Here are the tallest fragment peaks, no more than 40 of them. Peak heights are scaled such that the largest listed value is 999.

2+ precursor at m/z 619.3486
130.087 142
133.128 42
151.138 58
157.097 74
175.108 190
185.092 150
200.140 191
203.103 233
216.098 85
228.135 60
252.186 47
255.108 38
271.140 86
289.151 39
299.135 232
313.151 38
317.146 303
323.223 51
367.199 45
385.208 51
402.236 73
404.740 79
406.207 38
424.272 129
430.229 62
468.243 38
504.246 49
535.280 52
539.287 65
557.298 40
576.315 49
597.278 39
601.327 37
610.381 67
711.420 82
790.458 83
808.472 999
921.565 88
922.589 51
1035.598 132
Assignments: 151.14 -> y_1, 252.19 -> y_2, 323.22 -> y_3, 424.27 -> y_4, 711.42 -> y_7, 808.47 -> y_8, 404.74 -> y_8^2, 921.57 -> y_9, 1035.60 -> y_10, 203.10 -> b_2, 317.15 -> b_3, 430.23 -> b_4, 133.13 -> y_1-H2O, 790.46 -> y_8-H2O, 185.09 -> b_2-H2O, 299.14 -> b_3-H2O, 175.11 -> a_2, 289.15 -> a_3, 402.24 -> a_4, 200.14 -> int NL-CO, 216.10 -> int TN, 228.14 -> int NL, 385.21 -> int PTSV, 557.30 -> int PTSVTA
Match: TTNLPTSVTATK(+4) [high, 99%]
Modified residues: a SILAC label on K12 | Calculated monoisotopic mass: 1236.6863 Da | Precursor mass error: -3.0 ppm | Bond coverage: 8 of 11 | Taxon: Homo sapiens | Order not shown by the fragments: T6-V8

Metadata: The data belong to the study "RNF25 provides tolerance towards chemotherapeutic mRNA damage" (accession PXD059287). The sample originates from Homo sapiens. Sample details: strain: HAP1; material: cells; dose: 5 µM; time: 4 hours; extract: diGly (ubiquitin remnant) peptide enrichment. Enzymatic digestion was performed using trypsin. Acquisition details: instrument Q Exactive Plus, fragmentation HCD.